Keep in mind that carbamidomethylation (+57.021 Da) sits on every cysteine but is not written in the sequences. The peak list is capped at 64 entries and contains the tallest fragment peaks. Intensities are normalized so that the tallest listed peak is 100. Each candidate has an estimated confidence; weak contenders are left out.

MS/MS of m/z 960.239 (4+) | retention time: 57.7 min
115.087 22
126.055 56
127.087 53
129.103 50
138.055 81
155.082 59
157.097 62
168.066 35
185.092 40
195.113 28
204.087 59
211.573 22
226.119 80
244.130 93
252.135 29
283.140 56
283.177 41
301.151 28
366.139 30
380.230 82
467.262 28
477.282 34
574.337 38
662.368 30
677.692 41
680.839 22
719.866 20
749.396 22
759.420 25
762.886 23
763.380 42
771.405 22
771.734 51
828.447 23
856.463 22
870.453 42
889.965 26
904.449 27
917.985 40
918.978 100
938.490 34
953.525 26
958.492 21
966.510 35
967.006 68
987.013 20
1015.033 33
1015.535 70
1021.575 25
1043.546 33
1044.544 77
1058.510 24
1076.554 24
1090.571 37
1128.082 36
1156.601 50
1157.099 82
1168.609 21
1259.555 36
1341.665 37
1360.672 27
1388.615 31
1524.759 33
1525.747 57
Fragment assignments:
m/z 244.130: y2 +PQ
m/z 1360.672: y13
m/z 680.839: y13++
m/z 870.453: y17++
m/z 918.978: y18++ +P
m/z 677.692: y20+++ +PP
m/z 1044.544: y21++ +G
m/z 1157.099: y23++ +PQ
m/z 771.734: y23+++
m/z 185.092: b2 +SP
m/z 467.262: b5 +PGK
m/z 749.396: b8 +PQG
m/z 1168.609: b12
m/z 1525.747: b16
m/z 763.380: b16++
m/z 904.449: b19++ +PQG
m/z 226.119: y2-H2O
m/z 157.097: a2
m/z 252.135: internal PPG
m/z 283.140: internal PQG
m/z 283.177: internal PGK
m/z 380.230: internal PPGK
m/z 477.282: internal PPGKP
m/z 574.337: internal PPPPGK
Candidates:
#1 SPPGKPQGPPPQGGNQ(deam)PQGPPPPPGKPQGPPQQGGNRPQ: 35%
#2 SPPGKPQGPPPQGGN(deam)QPQGPPPPPGKPQGPPQQGGNRPQ: 25%
#3 SPPGKPQGPPPQGGNQPQGPPPPPGKPQGPPQQGGNRPQ selected as M+1: 20%
#4 SPPGKPQGPPPQ(deam)GGNQPQGPPPPPGKPQGPPQQGGNRPQ: 5%
#5 something unlisted: 15%
Protein's organism: Homo sapiens; Neutral mass: 3836.927 Da

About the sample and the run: Species of origin: Homo sapiens. The fragments were produced by HCD.